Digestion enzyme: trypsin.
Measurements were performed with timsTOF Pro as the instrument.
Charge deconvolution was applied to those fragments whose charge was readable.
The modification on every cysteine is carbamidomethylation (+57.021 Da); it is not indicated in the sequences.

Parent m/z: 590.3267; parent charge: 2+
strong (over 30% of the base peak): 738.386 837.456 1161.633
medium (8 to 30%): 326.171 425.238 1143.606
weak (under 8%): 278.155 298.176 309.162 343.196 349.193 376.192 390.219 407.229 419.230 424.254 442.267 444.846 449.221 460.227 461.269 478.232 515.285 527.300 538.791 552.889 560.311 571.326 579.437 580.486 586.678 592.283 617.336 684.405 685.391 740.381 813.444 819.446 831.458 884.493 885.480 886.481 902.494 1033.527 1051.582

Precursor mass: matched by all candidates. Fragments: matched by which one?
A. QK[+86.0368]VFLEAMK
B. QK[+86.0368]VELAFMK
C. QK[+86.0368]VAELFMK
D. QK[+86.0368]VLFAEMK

A - QK[+86.0368]VFLEAMK. Matches among the b and y ions: 12 for A, 10 for B, 9 for C and 10 for D.

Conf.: very likely, 90%
Annotation: 278.155 [y2]; 326.171 [b2-NH3]; 343.196 [b2]; 349.193 [y3]; 407.229 [b6-H2O++]; 419.230 [y7++]; 424.254 [b3-H2O]; 425.238 [b3-NH3]; 442.267 [b3]; 460.227 [y4-H2O]; 478.232 [y4]; 571.326 [b4-H2O]; 684.405 [b5-H2O]; 685.391 [b5-NH3]; 738.386 [y6]; 813.444 [b6-H2O]; 819.446 [y7-H2O]; 831.458 [b6]; 837.456 [y7]; 884.493 [b7-H2O]; 885.480 [b7-NH3]; 902.494 [b7]; 1033.527 [b8]; 1051.582 [y8]